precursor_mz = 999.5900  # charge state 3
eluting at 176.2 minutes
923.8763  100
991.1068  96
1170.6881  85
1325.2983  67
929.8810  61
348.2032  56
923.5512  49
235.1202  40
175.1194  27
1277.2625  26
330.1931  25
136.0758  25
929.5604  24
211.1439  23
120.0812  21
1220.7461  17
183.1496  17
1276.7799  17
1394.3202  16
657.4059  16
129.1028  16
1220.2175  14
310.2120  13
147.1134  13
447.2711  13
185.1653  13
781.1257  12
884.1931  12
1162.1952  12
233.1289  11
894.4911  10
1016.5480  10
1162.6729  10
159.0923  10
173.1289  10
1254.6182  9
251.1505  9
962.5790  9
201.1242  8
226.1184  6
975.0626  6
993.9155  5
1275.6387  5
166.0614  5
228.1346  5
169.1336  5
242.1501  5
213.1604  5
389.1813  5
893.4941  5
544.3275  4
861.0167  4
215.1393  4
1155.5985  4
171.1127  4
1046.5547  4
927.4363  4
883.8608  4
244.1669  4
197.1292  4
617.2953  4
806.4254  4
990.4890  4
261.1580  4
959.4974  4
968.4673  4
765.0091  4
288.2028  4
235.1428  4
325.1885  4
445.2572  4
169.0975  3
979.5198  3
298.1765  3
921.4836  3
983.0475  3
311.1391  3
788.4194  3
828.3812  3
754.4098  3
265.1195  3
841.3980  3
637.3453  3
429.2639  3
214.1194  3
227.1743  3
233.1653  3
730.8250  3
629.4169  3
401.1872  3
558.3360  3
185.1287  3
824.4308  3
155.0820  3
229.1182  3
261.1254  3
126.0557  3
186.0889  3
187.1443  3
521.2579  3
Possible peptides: {"IPHPLVPFDGPGLELHRPNLLLGLIIR": 0.90}
Molecular formula: C142H230N38O33
Mass error: -0.2 ppm
Bonds covered: 9 of 26
Protein match: PHD finger protein 3 (PHF3, Q92576)
Species: Homo sapiens
Ion assignments: 991.1068 -> y18²⁺ | 1170.6881 -> y21²⁺ | 1325.2983 -> y24²⁺ | 348.2032 -> b3 | 175.1194 -> y1 | 330.1931 -> b3-H2O | 211.1439 -> b2 | 120.0812 -> imm. F | 183.1496 -> a2 | 1276.7799 -> y23²⁺ | 657.4059 -> b6 | 1220.2175 -> y22²⁺ | 310.2120 -> internal PLV | 447.2711 -> internal HPLV | 884.1931 -> y24³⁺ iso1 | 1016.5480 -> b9 | 962.5790 -> y17²⁺ | 993.9155 -> prec-NH3³⁺ | 544.3275 -> internal PHPLV | 883.8608 -> y24³⁺ | 288.2028 -> y2 | 325.1885 -> internal PNL | 445.2572 -> b4 | 629.4169 -> a6 | 558.3360 -> b5

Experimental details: The sample was sourced from Homo sapiens. Recorded for this sample: run type: fraction series; strain: HEK293; material: cells; dose: 250 µg peptide; fraction: 06. Peptides were produced with trypsin as the protease. The peptide ions were fragmented by HCD.